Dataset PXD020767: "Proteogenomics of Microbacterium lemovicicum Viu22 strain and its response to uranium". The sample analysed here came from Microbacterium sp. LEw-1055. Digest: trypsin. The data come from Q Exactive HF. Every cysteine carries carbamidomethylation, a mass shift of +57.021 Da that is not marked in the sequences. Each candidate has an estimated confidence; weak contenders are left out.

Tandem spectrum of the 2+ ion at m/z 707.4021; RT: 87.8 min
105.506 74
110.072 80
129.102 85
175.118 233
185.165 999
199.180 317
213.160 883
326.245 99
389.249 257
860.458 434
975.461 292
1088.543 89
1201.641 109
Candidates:
1. IVLIDGAEVDLTR (0.99)
Formula: C62H108N16O21 | Calculated mass: 1412.7875 Da | Precursor error: +1.5 ppm | Explained intensity: 86% | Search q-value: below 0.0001
Peak assignments: 175.118 y1 | 389.249 y3 | 860.458 y8 | 975.461 y9 | 1088.543 y10 | 1201.641 y11 | 213.160 b2 | 326.245 b3 | 185.165 a2